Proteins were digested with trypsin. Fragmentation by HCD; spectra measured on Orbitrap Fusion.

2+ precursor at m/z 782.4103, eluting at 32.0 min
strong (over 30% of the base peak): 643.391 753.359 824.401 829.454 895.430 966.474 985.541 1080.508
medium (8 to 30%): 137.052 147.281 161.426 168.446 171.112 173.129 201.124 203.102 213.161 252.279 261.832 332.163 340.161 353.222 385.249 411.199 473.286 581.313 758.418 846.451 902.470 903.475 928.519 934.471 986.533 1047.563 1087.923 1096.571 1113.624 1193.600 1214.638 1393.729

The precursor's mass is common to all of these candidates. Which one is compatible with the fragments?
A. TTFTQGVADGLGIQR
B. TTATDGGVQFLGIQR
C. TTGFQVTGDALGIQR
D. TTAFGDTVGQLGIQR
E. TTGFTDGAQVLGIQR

A; TTFTQGVADGLGIQR.

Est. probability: 0.99
Interpreted peaks: 203.102 -> b2 | 332.163 -> b3-H2O | 473.286 -> y4 | 643.391 -> y6 | 758.418 -> y7 | 829.454 -> y8 | 928.519 -> y9 | 985.541 -> y10 | 1096.571 -> y11-NH3 | 1214.638 -> y12